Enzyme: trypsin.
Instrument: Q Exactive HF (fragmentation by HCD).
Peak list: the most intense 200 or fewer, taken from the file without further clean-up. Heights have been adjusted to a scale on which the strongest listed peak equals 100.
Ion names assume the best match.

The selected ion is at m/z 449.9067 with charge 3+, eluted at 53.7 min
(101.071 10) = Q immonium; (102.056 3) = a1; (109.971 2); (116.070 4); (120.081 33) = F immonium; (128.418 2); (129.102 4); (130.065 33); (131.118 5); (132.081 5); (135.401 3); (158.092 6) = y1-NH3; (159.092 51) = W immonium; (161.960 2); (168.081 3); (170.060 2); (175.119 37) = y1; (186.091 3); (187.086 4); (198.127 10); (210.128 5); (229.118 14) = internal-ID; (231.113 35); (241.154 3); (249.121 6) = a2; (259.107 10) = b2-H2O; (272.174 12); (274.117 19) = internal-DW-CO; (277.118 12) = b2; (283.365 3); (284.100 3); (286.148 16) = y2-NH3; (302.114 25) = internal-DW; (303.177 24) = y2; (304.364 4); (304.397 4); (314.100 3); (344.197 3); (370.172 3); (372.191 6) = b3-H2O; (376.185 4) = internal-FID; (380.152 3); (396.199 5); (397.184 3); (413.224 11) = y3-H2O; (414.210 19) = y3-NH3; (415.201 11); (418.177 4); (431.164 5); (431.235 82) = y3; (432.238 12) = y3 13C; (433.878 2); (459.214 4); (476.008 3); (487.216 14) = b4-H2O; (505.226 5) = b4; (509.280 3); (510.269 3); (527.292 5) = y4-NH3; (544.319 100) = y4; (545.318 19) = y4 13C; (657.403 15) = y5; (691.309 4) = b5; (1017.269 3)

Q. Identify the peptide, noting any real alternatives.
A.
1) EFIDWLLQQR (0.99)